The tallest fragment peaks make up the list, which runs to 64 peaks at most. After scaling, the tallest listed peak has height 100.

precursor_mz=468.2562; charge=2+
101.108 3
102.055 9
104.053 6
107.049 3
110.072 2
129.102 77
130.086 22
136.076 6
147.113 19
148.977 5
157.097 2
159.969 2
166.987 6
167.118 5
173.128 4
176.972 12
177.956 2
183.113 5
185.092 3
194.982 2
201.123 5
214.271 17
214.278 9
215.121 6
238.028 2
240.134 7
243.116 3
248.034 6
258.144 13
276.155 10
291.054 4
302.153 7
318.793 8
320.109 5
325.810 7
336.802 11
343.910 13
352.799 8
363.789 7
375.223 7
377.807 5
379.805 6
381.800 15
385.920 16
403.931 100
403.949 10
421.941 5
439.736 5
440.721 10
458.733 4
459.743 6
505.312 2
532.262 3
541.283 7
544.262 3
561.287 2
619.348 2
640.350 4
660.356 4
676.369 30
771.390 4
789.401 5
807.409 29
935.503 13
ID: KMGMLVEK
Estimated confidence: almost certain, 99%
Modifications: none
Formula: C40H74N10O11S2
Bonds covered: 6 of 7
Species: Synechocystis sp.
Precursor neutral mass: 934.498 Da
Order not shown by the fragments: M4-L5
Peak identities: 101.108 (a1) | 102.055 (imm E) | 104.053 (imm M) | 129.102 (y1-H2O) | 130.086 (y1-NH3) | 147.113 (y1) | 243.116 (b2-NH3) | 258.144 (y2-H2O) | 276.155 (y2) | 302.153 (int GML) | 320.109 (int MGM) | 375.223 (y3) | 459.743 (p-NH3++) | 544.262 (b5-NH3) | 561.287 (b5) | 619.348 (y5) | 660.356 (b6) | 676.369 (y6) | 771.390 (b7-H2O) | 789.401 (b7) | 807.409 (y7) | 935.503 (p)

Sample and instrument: Sample species: Synechocystis sp. PCC 6803. The sample: strain: PCC 6803 wild type; material: cells; genotype: wild type carrying rhamnose-inducible FLAG-tagged protein plasmid; medium: CD medium, high-density cultivation; time: 24 h after rhamnose induction; extract: anti-FLAG co-immunoprecipitation eluate. Proteins were digested with trypsin. Instrument: Q Exactive HF. Fragments with a clear isotope pattern were recalculated as singly charged ions.